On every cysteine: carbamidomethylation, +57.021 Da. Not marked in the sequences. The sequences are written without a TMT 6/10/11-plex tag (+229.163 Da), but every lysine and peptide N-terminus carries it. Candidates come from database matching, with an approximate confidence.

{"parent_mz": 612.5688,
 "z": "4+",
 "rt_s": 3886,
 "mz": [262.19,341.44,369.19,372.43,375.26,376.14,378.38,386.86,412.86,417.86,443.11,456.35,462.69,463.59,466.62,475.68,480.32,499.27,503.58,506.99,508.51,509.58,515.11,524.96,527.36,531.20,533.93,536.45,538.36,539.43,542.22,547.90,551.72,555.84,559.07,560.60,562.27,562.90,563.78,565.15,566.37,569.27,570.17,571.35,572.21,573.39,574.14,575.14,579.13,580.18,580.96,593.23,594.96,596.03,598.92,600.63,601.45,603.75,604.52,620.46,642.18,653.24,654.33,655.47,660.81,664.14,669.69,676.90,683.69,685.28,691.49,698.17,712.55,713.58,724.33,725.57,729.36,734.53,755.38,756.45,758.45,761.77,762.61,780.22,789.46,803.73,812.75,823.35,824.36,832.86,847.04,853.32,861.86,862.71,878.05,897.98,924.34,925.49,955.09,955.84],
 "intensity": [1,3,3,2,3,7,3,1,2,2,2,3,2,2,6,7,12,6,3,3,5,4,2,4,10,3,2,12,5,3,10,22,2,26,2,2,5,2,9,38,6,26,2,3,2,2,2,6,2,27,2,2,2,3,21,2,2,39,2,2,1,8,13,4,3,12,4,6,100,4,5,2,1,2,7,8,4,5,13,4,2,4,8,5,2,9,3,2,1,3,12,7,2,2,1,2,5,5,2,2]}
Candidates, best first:
1) EPVVTPQDLEGPGRAES(ph)K (confidence 0.99)
Modifications: phosphorylation on S17; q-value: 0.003; Taxon: Homo sapiens; Order not fixed by the main ion series: E1-P2, P6-E10, G11-S17
Marked peaks: 376.14 (y1); 456.35 (b2); 527.36 (a3 or y7^2); 555.84 (y8^2); 565.15 (y13^3); 598.92 (y14^3); 654.33 (b4); 655.47 (b4 M+1); 755.38 (b5); 756.45 (b5 M+1); 847.04 (y13^2)

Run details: Source organism: Homo sapiens. Conditions of this sample: strain: HEK293T; material: cells; extract: phosphopeptide enrichment (Fe-NTA); fraction: 4. The protease used was trypsin. MS/MS on Orbitrap Fusion Lumos, fragmentation by CID. The fragment scans are low resolution (about ±0.5 m/z).